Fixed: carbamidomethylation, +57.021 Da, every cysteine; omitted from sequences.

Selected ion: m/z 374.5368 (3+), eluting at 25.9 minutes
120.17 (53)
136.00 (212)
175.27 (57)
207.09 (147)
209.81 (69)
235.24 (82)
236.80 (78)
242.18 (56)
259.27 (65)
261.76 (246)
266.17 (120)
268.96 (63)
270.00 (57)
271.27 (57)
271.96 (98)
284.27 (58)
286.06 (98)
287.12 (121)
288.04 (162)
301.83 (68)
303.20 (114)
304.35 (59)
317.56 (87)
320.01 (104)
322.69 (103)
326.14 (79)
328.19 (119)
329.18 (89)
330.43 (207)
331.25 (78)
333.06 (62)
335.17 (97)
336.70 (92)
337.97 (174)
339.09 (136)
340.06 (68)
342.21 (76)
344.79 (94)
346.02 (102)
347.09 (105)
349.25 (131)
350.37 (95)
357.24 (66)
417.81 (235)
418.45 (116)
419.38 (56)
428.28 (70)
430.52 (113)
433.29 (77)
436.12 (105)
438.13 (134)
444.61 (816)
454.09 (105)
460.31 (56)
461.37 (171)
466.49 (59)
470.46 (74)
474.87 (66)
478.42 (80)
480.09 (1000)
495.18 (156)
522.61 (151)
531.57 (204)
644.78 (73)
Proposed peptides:
#1 YANELLDRK: confident
Formula: C49H80N14O16 | Calculated mass: 1120.5877 Da | Backbone bonds with an ion: 7 of 8 | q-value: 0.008 | Organism: Gallus gallus | Residues whose order the peaks leave open: R8-K9
What each peak is:
120.17 (53) (unknown)
136.00 (212) (unknown)
175.27 (57) (unknown)
207.09 (147) (unknown)
209.81 (69) (unknown)
235.24 (82) (b2)
236.80 (78) (unknown)
242.18 (56) (unknown)
259.27 (65) (unknown)
261.76 (246) (unknown)
266.17 (120) (y4++)
268.96 (63) (unknown)
270.00 (57) (unknown)
271.27 (57) (unknown)
271.96 (98) (unknown)
284.27 (58) (unknown)
286.06 (98) (unknown)
287.12 (121) (unknown)
288.04 (162) (unknown)
301.83 (68) (unknown)
303.20 (114) (y2)
304.35 (59) (unknown)
317.56 (87) (unknown)
320.01 (104) (unknown)
322.69 (103) (unknown)
326.14 (79) (unknown)
328.19 (119) (unknown)
329.18 (89) (unknown)
330.43 (207) (unknown)
331.25 (78) (unknown)
333.06 (62) (unknown)
335.17 (97) (unknown)
336.70 (92) (unknown)
337.97 (174) (unknown)
339.09 (136) (unknown)
340.06 (68) (unknown)
342.21 (76) (unknown)
344.79 (94) (unknown)
346.02 (102) (unknown)
347.09 (105) (unknown)
349.25 (131) (b3)
350.37 (95) (unknown)
357.24 (66) (unknown)
417.81 (235) (unknown)
418.45 (116) (y3)
419.38 (56) (unknown)
428.28 (70) (unknown)
430.52 (113) (unknown)
433.29 (77) (unknown)
436.12 (105) (unknown)
438.13 (134) (unknown)
444.61 (816) (y7++)
454.09 (105) (unknown)
460.31 (56) (b4-H2O)
461.37 (171) (unknown)
466.49 (59) (unknown)
470.46 (74) (unknown)
474.87 (66) (unknown)
478.42 (80) (b4)
480.09 (1000) (y8++)
495.18 (156) (unknown)
522.61 (151) (unknown)
531.57 (204) (y4)
644.78 (73) (unknown)

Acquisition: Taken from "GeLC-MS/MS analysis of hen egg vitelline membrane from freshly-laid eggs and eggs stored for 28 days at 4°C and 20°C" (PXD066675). The analysed material came from Gallus gallus. The sample: strain: Lohmann Tradition laying hens; material: egg vitelline membrane; time: 28 days storage; treatment: storage at 20 °C. Protein digestion was performed with trypsin. The peptides were measured on LTQ Orbitrap Velos. Fragment m/z values are accurate only to about 0.5.